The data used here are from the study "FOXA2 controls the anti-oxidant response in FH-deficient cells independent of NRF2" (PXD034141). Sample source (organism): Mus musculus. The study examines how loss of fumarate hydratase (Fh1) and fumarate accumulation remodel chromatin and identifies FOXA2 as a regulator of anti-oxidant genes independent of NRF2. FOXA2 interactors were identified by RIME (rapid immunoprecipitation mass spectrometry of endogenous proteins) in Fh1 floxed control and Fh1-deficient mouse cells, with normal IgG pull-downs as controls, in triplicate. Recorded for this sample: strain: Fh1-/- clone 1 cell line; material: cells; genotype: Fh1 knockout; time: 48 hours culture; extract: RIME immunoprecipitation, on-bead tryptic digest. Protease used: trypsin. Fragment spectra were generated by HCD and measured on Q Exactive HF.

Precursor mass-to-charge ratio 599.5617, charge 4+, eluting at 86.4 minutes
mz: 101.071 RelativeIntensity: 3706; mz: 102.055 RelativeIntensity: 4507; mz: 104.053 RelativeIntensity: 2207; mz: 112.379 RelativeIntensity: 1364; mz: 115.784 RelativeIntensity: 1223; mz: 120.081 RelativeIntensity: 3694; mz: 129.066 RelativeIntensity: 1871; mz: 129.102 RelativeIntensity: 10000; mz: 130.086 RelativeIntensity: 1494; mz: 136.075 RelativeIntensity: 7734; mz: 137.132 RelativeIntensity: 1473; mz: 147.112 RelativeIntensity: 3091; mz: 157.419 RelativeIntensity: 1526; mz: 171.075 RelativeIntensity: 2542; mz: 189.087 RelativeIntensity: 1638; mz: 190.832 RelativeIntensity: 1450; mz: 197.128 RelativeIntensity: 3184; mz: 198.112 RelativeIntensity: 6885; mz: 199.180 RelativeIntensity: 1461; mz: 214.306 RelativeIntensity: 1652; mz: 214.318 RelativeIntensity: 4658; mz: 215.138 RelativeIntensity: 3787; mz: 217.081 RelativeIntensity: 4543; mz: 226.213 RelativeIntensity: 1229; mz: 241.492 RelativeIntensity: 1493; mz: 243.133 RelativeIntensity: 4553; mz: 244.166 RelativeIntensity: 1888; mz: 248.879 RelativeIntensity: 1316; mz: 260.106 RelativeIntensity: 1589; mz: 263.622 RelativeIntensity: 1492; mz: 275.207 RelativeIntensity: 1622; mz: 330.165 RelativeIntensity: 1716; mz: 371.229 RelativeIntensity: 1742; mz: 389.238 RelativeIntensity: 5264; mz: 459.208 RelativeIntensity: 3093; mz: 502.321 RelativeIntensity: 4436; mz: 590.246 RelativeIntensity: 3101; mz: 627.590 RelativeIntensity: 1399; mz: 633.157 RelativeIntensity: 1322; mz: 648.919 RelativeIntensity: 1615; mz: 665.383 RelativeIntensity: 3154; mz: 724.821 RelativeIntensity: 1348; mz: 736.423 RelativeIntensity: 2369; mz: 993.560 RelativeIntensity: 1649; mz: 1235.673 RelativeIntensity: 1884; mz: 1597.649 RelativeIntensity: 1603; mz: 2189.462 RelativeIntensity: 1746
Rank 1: TDLEMQIESLKEELAYLK(glut)K
Certainty: 90%
Could also be: none close
Modified residues: glutarylation on K18
Precursor error: -2.6 ppm
Explained intensity: 51%
Backbone bonds with an ion: 10 of 18
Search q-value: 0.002
Source protein: Keratin, type I cytoskeletal 19 (Krt19, P19001)
Position in protein: 201-219
Measured neutral mass: 2394.218 Da
Marked peaks: imm. Q (101.071); imm. E (102.055); imm. M (104.053); y_1-H2O+ (129.102); y_1-NH3+ (130.086); imm. Y (136.075); y_1+ (147.112); a_2+ (189.087); b_2+ (217.081); b_3+ (330.165); y_2-H2O+ (371.229); y_2+ (389.238); b_4+ (459.208); y_3+ (502.321); b_5+ (590.246); y_4+ (665.383); y_5+ (736.423); y_9+ (1235.673)